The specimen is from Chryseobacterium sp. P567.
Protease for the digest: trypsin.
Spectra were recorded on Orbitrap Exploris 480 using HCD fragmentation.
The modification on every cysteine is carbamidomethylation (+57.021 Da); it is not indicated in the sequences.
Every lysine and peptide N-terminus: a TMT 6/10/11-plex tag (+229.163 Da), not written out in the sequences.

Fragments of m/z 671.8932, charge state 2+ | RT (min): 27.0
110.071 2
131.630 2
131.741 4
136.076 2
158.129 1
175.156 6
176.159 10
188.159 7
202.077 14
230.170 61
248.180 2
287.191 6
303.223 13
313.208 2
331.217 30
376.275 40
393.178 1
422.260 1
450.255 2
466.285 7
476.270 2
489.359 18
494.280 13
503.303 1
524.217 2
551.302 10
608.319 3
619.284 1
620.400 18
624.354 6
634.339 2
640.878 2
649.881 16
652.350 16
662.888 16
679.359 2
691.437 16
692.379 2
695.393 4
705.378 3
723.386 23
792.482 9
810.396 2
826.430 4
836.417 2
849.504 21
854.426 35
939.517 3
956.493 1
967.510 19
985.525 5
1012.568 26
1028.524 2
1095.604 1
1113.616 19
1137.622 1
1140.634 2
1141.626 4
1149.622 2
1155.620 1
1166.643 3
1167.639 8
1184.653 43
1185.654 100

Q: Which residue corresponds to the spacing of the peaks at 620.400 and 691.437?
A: It works out to 71.037, which fits alanine (A) (residue mass 71.037).

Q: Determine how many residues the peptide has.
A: Residues: 8.

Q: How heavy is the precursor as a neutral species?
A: 1341.772 Da, obtained as 2 × (m/z − 1.00728).

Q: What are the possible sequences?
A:
1) TYGTAMIK - 99%

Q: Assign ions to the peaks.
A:
intact tag: 230.170
y1: 376.275
b6: 854.426
b1: 331.217
y7: 1012.568
b5: 723.386
y6: 849.504
b7: 967.510
y2: 489.359
y3: 620.400
parent-H2O 2+: 662.888
b4: 652.350
y4: 691.437
b2: 494.280
a1: 303.223
b3: 551.302
y5: 792.482
a2: 466.285
a4: 624.354
a6: 826.430
a5: 695.393
b5-H2O: 705.378
a7: 939.517
b2-H2O: 476.270
b6-H2O: 836.417
imm Y: 136.076
b4-H2O: 634.339
internal-YGTA: 393.178

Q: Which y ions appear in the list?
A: y1, y2, y3, y4, y5, y6 and y7.